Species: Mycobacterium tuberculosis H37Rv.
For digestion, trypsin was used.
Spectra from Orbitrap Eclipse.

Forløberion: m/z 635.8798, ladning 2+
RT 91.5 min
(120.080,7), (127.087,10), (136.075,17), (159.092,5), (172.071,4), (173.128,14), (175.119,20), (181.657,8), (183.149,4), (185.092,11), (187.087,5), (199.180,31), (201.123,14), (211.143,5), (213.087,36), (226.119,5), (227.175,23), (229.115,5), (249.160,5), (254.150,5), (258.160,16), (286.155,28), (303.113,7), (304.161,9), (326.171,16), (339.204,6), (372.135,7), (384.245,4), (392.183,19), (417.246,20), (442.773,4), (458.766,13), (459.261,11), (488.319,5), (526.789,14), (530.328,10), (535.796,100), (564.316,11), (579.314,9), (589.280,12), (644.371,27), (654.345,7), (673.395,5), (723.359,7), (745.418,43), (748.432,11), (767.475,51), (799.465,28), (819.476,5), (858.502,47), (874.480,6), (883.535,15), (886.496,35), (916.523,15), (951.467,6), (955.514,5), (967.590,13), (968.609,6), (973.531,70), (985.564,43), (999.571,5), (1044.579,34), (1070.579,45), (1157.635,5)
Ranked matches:
- LLAGPALAFAQAK (prob. 0.99)
PTMs: none; Chemical formula: C60H99N15O15; Theoretical neutral mass: 1269.7445 Da; Bonds covered: 7 of 12; Source protein: Probable enoyl-CoA hydratase EchA11 (Enoyl hydrase) (Unsaturated acyl-CoA hydratase) (Crotonase) (echA11, O06541); Location: 207-219; Precursor neutral mass: 1269.745 Da; Order not fixed by the main ion series: L7-A8, A10-K13
Interpreted peaks: immonium F 120.080, a2 199.180, y2-NH3 201.123, internal AGP 226.119, b2 227.175, internal LAGP 339.204, y4 417.246, y9²⁺ 458.766, y5 564.316, y7 748.432, y8 819.476, y9 916.523, y10 973.531, y11 1044.579
Another precursor seems to contribute: LSPDLTNLIER [z=2] - y1 175.119, y2 304.161, y4 530.328, y5 644.371, y6 745.418, y7 858.502, y9 1070.579